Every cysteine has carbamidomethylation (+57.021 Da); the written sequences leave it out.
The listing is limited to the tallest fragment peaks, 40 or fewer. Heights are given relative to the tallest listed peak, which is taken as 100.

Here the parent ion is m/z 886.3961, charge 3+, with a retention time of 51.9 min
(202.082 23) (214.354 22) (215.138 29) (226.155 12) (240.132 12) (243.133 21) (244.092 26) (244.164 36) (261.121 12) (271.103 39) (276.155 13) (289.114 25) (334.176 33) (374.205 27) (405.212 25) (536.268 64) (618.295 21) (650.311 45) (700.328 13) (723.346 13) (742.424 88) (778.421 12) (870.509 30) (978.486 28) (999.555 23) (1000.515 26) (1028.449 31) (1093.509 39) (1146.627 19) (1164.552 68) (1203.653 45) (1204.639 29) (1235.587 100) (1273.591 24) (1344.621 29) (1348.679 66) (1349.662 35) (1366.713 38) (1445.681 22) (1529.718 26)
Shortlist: {"SGGSLNEEM(ox)CDIIAADEAKNPYEK": "high, 90%"}
Mods: oxidation on M9
Calculated mass: 2656.1633 Da
Explained intensity: 45%
Bond coverage: 11 of 23
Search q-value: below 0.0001
Protein match: EF-hand domain-containing protein (DPMN_034142, A0A9D4M6Z6)
Location: 423-446
Measured neutral mass: 2656.166 Da
Peaks accounted for:
b3: 202.082
int. NE: 244.092
a4: 261.121
b4-H2O: 271.103
y2: 276.155
b4: 289.114
y4: 536.268
y11++: 618.295
y5: 650.311
y6: 778.421
y8: 978.486
y9: 1093.509
y10: 1164.552
y11: 1235.587
y12: 1348.679
Probably co-isolated: GIYAYGFEKPSAIQAR (2+, m/z 885.96): b3 334.176, b4 405.212, y7 742.424, y8 870.509, y9 999.555, y10 1146.627, y11 1203.653, y12 1366.713

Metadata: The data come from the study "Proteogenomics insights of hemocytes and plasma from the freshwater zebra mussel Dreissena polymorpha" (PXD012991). Sample: Dreissena polymorpha. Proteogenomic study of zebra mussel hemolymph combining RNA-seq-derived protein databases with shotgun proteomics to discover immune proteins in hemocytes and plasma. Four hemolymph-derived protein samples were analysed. Digest: trypsin. MS/MS acquired on Q Exactive.